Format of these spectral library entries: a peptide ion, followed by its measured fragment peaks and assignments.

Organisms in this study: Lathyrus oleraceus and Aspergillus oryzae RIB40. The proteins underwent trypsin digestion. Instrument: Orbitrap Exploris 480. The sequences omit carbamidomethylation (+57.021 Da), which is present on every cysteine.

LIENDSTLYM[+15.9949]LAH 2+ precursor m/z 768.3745
120.08 | 2%
131.77 | 1%
136.08 | 2% [imm Y]
156.08 | 11% [y_1]
163.01 | 1%
199.18 | 34% [a_2]
206.08 | 4%
207.11 | 2%
226.08 | 3%
227.11 | 4% [y_2]
227.18 | 13% [b_2]
243.14 | 2%
244.09 | 4%
285.12 | 12%
302.13 | 3%
303.13 | 100%
313.12 | 10%
340.20 | 4% [y_3]
341.11 | 2%
343.23 | 1%
345.14 | 11%
356.22 | 2% [b_3]
422.14 | 3%
487.23 | 3% [y_4]
511.18 | 2%
513.24 | 2%
586.30 | 2% [y_5-CH4SO]
615.25 | 2%
624.27 | 2%
642.28 | 2%
650.30 | 8% [y_5]
655.32 | 2%
699.38 | 2%
750.28 | 4%
763.38 | 6% [y_6]
800.45 | 3%
864.43 | 4% [y_7]
877.47 | 2%
887.47 | 3% [y_8-CH4SO]
951.47 | 5% [y_8]
952.46 | 2%
1002.48 | 2%
1066.49 | 4% [y_9]
1164.61 | 2%
1180.54 | 5% [y_10]
1228.57 | 2%
1245.59 | 6% [y_11-CH4SO]
1291.57 | 2% [y_11-H2O]
1292.58 | 3%
1309.57 | 12% [y_11]
ID confidence: 0.99

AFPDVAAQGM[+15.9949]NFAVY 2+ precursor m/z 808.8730
120.08 | 95% [imm F]
129.10 | 5%
136.08 | 28% [imm Y]
143.12 | 18%
147.11 | 5%
165.06 | 8%
171.11 | 19%
182.08 | 37% [y_1]
191.12 | 43% [a_2]
205.06 | 4%
212.10 | 5%
213.09 | 31%
219.11 | 27% [b_2]
234.12 | 8%
262.12 | 8%
281.15 | 41% [y_2]
284.16 | 13%
312.16 | 38% [internal PDV]
313.99 | 4%
319.11 | 12% [internal GM[+15.9949]N]
328.19 | 4%
383.19 | 27% [internal PDVA]
395.89 | 4%
423.24 | 4%
431.19 | 13% [b_4]
438.18 | 13%
447.16 | 8%
451.21 | 4%
454.23 | 19% [internal PDVAA]
466.17 | 8% [internal GM[+15.9949]NF]
501.72 | 13%
502.26 | 6% [a_5]
509.15 | 5%
510.23 | 14%
515.23 | 4%
518.20 | 8%
520.20 | 5%
524.23 | 100%
525.26 | 8%
530.26 | 23% [b_5]
537.22 | 7%
551.24 | 10%
556.28 | 5%
559.75 | 11%
566.24 | 8%
573.30 | 5% [a_6]
577.21 | 12%
582.29 | 26% [internal PDVAAQ]
589.23 | 8%
594.24 | 5%
601.30 | 18% [b_6]
611.27 | 4%
620.25 | 5%
621.00 | 4%
633.06 | 5%
633.29 | 11%
636.28 | 7%
637.28 | 9%
644.32 | 6%
648.25 | 11%
652.83 | 7%
665.28 | 18%
666.26 | 4%
672.34 | 19% [b_7]
691.29 | 6%
708.31 | 5%
719.29 | 8%
736.31 | 20%
786.36 | 6%
790.34 | 13%
799.91 | 7%
800.40 | 14% [b_8]
836.39 | 5%
857.42 | 6% [b_9]
883.36 | 6%
900.39 | 28%
1004.46 | 9% [b_10]
1019.44 | 7%
1047.46 | 23%
1048.47 | 8%
1090.51 | 6%
1101.48 | 12%
1118.49 | 45% [b_11]
1166.61 | 6%
1265.58 | 11% [b_12]
1336.62 | 14%
ID confidence: 0.99

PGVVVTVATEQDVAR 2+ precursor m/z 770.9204
121.05 | 1%
121.07 | 3%
121.18 | 1%
127.09 | 2% [a_2]
129.10 | 1%
132.06 | 2%
132.07 | 2%
132.17 | 1%
132.18 | 1%
155.07 | 2%
155.08 | 40% [b_2]
171.15 | 2% [internal VV-CO]
172.11 | 2%
175.12 | 4% [y_1]
198.09 | 1%
199.14 | 4% [internal VV]
201.12 | 2% [internal VT]
226.15 | 10% [a_3]
246.16 | 2% [y_2]
254.12 | 1%
254.15 | 71% [b_3]
256.17 | 2% [internal GVV]
282.18 | 1% [internal VVT-H2O]
300.19 | 1% [internal VVT]
311.17 | 2%
319.13 | 2%
325.22 | 29% [a_4]
345.22 | 8% [y_3]
347.23 | 1%
353.18 | 1%
353.22 | 66% [b_4]
371.23 | 1% [internal VTVA]
381.25 | 3%
399.27 | 1%
419.23 | 2%
424.29 | 11% [a_5]
436.25 | 3%
438.27 | 1%
452.29 | 25% [b_5]
454.27 | 4%
461.27 | 3%
509.32 | 1%
525.34 | 2% [a_6]
526.26 | 2%
535.32 | 15% [b_6-H2O]
553.34 | 10% [b_6]
574.36 | 2%
588.31 | 7% [y_5]
607.32 | 1%
624.39 | 2%
634.39 | 7% [b_7-H2O]
652.40 | 3% [b_7]
705.44 | 2% [b_8-H2O]
717.36 | 7% [y_6]
723.44 | 3% [b_8]
753.22 | 2%
753.42 | 2%
754.41 | 3%
761.92 | 3% [parent-H2O++]
818.40 | 26% [y_7]
871.43 | 1% [y_8-H2O]
872.40 | 1% [y_8-NH3]
889.21 | 2%
889.27 | 1%
889.44 | 64% [y_8]
946.51 | 1%
988.51 | 41% [y_9]
1045.54 | 2%
1071.55 | 4% [y_10-H2O]
1089.31 | 1%
1089.55 | 100% [y_10]
1170.62 | 3% [y_11-H2O]
1171.60 | 1% [y_11-NH3]
1188.13 | 1%
1188.62 | 69% [y_11]
1287.69 | 30% [y_12]
1386.78 | 4%
1443.79 | 6% [y_14]
ID confidence: 0.99

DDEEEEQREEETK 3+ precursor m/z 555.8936
127.04 | 11%
129.10 | 35% [y_1-H2O]
130.05 | 21%
130.09 | 21% [y_1-NH3]
147.11 | 31% [y_1]
148.06 | 13%
158.05 | 40%
185.06 | 56%
203.07 | 29% [a_2]
217.08 | 26% [internal DE-CO]
231.06 | 52% [b_2]
236.77 | 13%
241.08 | 11%
245.08 | 17% [internal DE]
248.16 | 64% [y_2]
325.11 | 13%
360.10 | 19% [b_3]
457.25 | 35%
460.22 | 16% [y_7++]
538.21 | 13%
580.26 | 14% [y_9-H2O++]
580.77 | 18%
589.27 | 60% [y_9++]
644.78 | 32% [y_10-H2O++]
653.79 | 100% [y_10++]
700.30 | 15%
709.31 | 31% [y_11-H2O++]
718.31 | 81% [y_11++]
775.83 | 41% [y_12++]
ID confidence: 0.99